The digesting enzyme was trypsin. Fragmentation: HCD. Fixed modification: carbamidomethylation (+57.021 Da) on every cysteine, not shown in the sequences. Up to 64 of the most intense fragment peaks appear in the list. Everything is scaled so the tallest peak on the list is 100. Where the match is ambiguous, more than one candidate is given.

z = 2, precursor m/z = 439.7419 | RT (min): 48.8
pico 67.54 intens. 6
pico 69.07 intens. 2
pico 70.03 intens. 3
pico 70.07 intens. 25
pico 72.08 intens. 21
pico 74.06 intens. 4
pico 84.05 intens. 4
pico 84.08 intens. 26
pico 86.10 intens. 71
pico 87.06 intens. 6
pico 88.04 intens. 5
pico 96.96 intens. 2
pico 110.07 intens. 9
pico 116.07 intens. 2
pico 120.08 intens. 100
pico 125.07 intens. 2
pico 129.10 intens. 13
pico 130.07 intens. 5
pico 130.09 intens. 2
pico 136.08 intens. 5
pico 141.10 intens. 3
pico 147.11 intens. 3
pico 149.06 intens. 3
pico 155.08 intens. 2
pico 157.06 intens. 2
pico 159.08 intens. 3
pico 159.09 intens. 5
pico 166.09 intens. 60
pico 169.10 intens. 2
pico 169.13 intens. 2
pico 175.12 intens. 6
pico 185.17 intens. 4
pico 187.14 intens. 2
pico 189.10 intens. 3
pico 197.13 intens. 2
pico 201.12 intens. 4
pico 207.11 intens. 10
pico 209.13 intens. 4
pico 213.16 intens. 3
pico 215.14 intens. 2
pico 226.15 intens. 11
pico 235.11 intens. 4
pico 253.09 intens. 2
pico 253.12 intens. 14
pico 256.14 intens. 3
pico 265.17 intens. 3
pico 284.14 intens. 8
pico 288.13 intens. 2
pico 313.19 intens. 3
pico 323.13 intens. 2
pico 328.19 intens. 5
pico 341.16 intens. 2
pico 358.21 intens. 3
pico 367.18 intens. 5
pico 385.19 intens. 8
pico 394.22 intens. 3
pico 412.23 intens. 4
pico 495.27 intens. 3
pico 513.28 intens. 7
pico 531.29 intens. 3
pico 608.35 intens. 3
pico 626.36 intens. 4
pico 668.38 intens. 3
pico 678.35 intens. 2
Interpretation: KPWTLSF, 95%
Mods: none | Calculated monoisotopic mass: 877.4698 Da | Cleavages seen: 5 of 6 | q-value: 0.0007 | Termini: one end was not made by the enzyme | Order not fixed by the main ion series: K1-P2
Fragment annotation: 70.07 Imm-P | 74.06 Imm-T | 84.08 Imm-K-NH3 | 86.10 Imm-L/I | 120.08 Imm-F | 159.09 Imm-W | 166.09 y_1 | 187.14 int. TL-CO | 197.13 int. TL-H2O | 201.12 int. LS | 209.13 b_2-NH3 | 215.14 int. TL | 226.15 b_2 | 235.11 y_2-H2O | 253.12 y_2 | 256.14 int. PW-CO | 284.14 int. PW | 288.13 int. WT | 367.18 int. PWT-H2O | 385.19 int. PWT | 394.22 b_3-H2O | 412.23 b_3 | 495.27 b_4-H2O | 513.28 b_4 | 608.35 b_5-H2O | 626.36 b_5